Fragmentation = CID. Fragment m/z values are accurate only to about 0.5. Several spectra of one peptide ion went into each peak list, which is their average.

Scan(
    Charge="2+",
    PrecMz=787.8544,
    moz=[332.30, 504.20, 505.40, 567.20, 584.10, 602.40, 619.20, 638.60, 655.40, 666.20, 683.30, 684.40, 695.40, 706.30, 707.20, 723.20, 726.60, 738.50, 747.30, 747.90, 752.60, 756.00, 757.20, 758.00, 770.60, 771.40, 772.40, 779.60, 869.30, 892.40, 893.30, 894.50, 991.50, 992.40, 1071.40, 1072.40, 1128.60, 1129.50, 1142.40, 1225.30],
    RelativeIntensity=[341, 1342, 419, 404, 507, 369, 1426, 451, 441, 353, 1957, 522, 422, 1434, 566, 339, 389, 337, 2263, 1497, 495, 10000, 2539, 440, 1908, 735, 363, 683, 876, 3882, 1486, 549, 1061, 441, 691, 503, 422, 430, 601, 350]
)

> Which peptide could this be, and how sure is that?
#1 ANNM(ox)HVWSDATGQK 0.99

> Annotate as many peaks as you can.
* 504.20 = y5+
* 505.40 = y5+ M+1
* 567.20 = b5-NH3+
* 584.10 = b5+
* 619.20 = y6+
* 655.40 = a6+
* 666.20 = b6-NH3+
* 683.30 = b6+
* 684.40 = b6+ M+1
* 695.40 = y12++
* 706.30 = y7+
* 707.20 = y7+ M+1
* 869.30 = b7+
* 892.40 = y8+
* 893.30 = y8+ M+1
* 991.50 = y9+
* 992.40 = y9+ M+1
* 1071.40 = b9+
* 1072.40 = b9+ M+1
* 1128.60 = y10+
* 1142.40 = b10+

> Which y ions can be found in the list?
y5, y6, y7, y8, y9, y10 and y12.

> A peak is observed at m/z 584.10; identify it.
The peak at m/z 584.10 is assigned to b5+, which represents the first 5 residues (ANNMH), charge 1+.

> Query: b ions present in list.
b5, b6, b7, b9 and b10.